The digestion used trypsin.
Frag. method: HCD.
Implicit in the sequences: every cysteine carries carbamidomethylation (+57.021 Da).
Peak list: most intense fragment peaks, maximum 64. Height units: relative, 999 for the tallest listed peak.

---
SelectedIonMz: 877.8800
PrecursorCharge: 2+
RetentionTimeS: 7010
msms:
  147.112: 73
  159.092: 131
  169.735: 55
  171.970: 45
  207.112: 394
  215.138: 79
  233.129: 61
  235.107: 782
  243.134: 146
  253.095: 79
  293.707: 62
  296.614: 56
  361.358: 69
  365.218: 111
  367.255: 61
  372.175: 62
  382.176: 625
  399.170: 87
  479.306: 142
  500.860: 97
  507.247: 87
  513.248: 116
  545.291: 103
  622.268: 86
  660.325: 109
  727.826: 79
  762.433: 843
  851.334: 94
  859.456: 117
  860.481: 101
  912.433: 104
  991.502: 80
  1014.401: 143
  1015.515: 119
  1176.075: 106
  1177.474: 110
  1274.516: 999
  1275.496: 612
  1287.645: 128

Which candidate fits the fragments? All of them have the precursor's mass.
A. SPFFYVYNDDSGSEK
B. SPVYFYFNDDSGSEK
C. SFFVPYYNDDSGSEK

C fits best.

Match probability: 0.99
Peaks accounted for: {"147.112": "y1 +K", "622.268": "y6", "851.334": "y8 +ND", "1014.401": "y9 +Y", "1177.474": "y10 +Y", "1274.516": "y11 +P", "235.107": "b2 +SF", "382.176": "b3 +F", "207.112": "a2"}